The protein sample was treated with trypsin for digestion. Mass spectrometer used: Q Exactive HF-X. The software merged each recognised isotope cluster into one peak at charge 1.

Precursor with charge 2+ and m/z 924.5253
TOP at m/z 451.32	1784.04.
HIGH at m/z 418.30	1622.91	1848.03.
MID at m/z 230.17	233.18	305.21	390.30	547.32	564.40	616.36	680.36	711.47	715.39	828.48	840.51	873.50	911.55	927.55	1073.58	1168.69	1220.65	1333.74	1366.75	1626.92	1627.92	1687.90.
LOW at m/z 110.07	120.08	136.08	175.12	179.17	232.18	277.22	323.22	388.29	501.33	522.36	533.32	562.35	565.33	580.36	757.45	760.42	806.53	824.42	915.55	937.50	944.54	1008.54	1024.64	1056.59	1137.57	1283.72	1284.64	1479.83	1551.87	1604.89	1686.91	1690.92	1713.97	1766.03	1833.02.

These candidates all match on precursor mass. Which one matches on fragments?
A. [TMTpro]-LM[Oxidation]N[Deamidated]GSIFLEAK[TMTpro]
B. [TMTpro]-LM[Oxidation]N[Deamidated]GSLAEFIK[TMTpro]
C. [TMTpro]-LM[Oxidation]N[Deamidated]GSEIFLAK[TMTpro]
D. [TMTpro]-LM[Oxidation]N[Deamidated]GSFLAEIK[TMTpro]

B, sequence [TMTpro]-LM[Oxidation]N[Deamidated]GSLAEFIK[TMTpro]. Count the b and y ions that match: 11 for A, 16 for B, 9 for C and 10 for D.

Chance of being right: 0.99
Peak labels: y1 451.32 | y2 564.40 | y3 711.47 | y4 840.51 | y5 911.55 | y6 1024.64 | y8 1168.69 | y9 1283.72 | b1 418.30 | b2 565.33 | b3 680.36 | b5 824.42 | b6 937.50 | b7 1008.54 | b8 1137.57 | b9 1284.64 | y10-CH4SO 1366.75 | b2-CH4SO 501.33 | b3-CH4SO 616.36 | b5-CH4SO 760.42 | b6-CH4SO 873.50 | b7-CH4SO 944.54 | b8-CH4SO 1073.58 | b9-CH4SO 1220.65 | b10-CH4SO 1333.74 | a1 390.30 | precursor 1848.03 | F immonium 120.08 | tag ion 305.21